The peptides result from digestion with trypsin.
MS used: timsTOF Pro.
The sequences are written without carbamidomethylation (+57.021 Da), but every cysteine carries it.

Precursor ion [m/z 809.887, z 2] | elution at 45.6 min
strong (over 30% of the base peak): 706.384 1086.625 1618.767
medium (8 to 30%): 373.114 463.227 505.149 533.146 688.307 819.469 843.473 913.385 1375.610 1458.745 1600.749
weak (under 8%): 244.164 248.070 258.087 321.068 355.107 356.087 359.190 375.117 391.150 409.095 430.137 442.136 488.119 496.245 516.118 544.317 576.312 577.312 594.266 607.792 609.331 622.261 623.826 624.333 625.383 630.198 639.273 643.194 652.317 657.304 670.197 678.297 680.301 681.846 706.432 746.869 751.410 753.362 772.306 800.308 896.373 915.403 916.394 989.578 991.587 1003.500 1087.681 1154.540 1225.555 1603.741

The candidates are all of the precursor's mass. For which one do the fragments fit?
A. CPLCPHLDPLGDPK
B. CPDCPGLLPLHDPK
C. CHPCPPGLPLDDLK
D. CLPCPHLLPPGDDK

Pick B, CPDCPGLLPLHDPK. Matched ions (b and y): 6 for A, 18 for B, 2 for C and 2 for D.

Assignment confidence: 99%
Peaks accounted for: y2 at 244.164, y3 at 359.190, y4 at 496.245, y5 at 609.331, y6 at 706.384, y7 at 819.469, y9 at 989.578, y10 at 1086.625, y11^2+ at 623.826, y13 at 1458.745, b2 at 258.087, b3 at 373.114, b4 at 533.146, b5 at 630.198, b7 at 800.308, b8 at 913.385, b12 at 1375.610, b12^2+ at 688.307, b3-H2O at 355.107, a4 at 505.149, a7 at 772.306, precursor at 1618.767, DCPG internal at 430.137, PLHD internal at 463.227